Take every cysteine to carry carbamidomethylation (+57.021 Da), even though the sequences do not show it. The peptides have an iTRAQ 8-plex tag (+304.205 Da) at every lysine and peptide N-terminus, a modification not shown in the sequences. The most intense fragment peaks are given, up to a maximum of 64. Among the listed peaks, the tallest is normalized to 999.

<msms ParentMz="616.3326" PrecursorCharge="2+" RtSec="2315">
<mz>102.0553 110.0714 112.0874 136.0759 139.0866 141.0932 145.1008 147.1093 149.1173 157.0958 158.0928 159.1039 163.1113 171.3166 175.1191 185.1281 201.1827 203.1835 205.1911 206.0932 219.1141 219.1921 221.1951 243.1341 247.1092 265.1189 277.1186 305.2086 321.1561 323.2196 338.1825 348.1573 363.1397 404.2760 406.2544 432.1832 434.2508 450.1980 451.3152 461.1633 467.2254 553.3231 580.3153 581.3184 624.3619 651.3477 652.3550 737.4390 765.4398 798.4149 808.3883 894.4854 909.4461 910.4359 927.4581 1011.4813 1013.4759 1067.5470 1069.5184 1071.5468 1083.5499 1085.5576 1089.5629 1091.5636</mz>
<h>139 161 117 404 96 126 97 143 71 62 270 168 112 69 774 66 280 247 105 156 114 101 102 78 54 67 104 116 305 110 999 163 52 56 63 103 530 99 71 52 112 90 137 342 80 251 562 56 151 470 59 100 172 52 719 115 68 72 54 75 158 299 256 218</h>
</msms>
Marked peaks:
175.1191 → y1 +R
338.1825 → y2 +Y
467.2254 → y3 +E
580.3153 → y4 +L
651.3477 → y5 +A
798.4149 → y6 +F
434.2508 → b1 +E
581.3184 → b2 +F
652.3550 → b3 +A
765.4398 → b4 +L
894.4854 → b5 +E
158.0928 → y1-17
321.1561 → y2-17
450.1980 → y3-17
406.2544 → a1
553.3231 → a2
624.3619 → a3
185.1281 → AL internal
219.1141 → FA internal
243.1341 → LE internal
102.0553 → immonium E
112.0874 → immonium R-17
136.0759 → immonium Y
Candidates, best first:
* EFALEYR: near certain
Modifications: only the fixed ones; Elemental formula: C50[13C]7H86N13[15N]O16; Theoretical neutral mass: 1230.6551 Da; Precursor error: -3.6 ppm; Explained intensity: 54%

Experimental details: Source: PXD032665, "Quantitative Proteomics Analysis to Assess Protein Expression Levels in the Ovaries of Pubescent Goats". Species of origin: Capra hircus. Enzyme: trypsin. Tandem mass spectra were obtained on Q Exactive HF.